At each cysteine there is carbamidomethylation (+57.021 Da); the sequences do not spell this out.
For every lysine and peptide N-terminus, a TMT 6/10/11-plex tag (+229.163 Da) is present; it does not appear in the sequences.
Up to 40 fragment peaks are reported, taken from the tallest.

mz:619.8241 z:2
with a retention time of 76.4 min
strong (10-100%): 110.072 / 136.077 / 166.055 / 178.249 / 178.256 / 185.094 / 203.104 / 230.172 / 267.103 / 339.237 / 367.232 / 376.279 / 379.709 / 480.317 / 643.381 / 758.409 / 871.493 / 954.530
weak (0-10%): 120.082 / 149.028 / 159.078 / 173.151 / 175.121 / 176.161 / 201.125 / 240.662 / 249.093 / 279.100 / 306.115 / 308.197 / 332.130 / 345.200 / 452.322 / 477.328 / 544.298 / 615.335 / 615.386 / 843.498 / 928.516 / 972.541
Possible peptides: {"HLYDLTTM[Oxidation]": "99%"}
Molecular formula: C52[13C]4H88N11[15N]O17S; Calculated mass: 1237.6216 Da; Precursor mass error: +9.7 ppm; Explained intensity: 79%; Cleavages seen: 7 of 7; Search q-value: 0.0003; Taxon: Desulfitobacterium hafniense
Ion assignments: {"110.072": "imm(H)", "136.077": "imm(Y)", "166.055": "y1+", "203.104": "y2-CH4SO+", "230.172": "tag ion", "249.093": "y2-H2O+", "267.103": "y2+", "279.100": "internal YD", "339.237": "a1+", "367.232": "b1+", "379.709": "b4++", "452.322": "a2+", "480.317": "b2+", "615.386": "a3+", "643.381": "b3+", "758.409": "b4+", "843.498": "a5+", "871.493": "b5+", "954.530": "b6-H2O+", "972.541": "b6+"}

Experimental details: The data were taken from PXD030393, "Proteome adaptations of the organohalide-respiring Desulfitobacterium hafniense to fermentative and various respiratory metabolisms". Sample: Desulfitobacterium hafniense DCB-2. Recorded for this sample: strain: DCB-2; material: cells; extract: OFF-Gel peptide fraction; fraction: 04. The proteins were cleaved with trypsin. Spectra were acquired by HCD fragmentation; the instrument was Orbitrap Fusion Lumos.